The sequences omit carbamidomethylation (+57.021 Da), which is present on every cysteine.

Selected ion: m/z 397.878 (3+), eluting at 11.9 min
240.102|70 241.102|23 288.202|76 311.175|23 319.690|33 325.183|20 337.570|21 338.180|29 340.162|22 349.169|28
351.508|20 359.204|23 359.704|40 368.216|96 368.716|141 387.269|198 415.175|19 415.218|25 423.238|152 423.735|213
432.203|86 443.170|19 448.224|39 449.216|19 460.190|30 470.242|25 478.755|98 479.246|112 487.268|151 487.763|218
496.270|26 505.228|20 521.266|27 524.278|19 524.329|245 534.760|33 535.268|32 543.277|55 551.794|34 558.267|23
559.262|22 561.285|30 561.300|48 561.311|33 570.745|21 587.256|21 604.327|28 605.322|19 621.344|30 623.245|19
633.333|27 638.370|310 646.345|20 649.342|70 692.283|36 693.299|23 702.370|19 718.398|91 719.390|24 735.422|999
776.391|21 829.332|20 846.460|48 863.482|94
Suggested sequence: AEQQPNHVLR
Confidence: 0.99
Chemical formula: C50H82N18O16 | Source protein: Aspartate kinase (SAMN02927916_0438, A0ABY0L842) | Protein positions: 717-726 | Neutral mass: 1190.612 Da
Identified fragments:
- 288.202: y2
- 311.175: y5-NH3++
- 319.690: y5++
- 340.162: internal QPN
- 359.704: y6-NH3++
- 368.216: y6++
- 387.269: y3
- 423.735: y7-NH3++
- 487.763: y8-NH3++
- 496.270: y8++
- 524.329: y4
- 551.794: y9-H2O++
- 561.311: internal PNHVL
- 621.344: y5-NH3
- 638.370: y5
- 718.398: y6-NH3
- 735.422: y6
- 846.460: y7-NH3
- 863.482: y7

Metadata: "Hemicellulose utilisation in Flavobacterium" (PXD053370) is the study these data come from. The sample under study is from Flavobacterium sp. F52. Whole-cell proteomics of Flavobacterium strains grown on xyloglucan versus glucose as sole carbon source to identify the machinery for xyloglucan utilisation. Triplicate cultures were compared by label-free quantification, revealing an induced polysaccharide utilisation locus (XyGUL). Conditions of this sample: strain: DSM2064 (UW101); material: whole cells; medium: minimal A medium with xyloglucan. The peptides come from proteins digested with trypsin. The instrument was Orbitrap Fusion.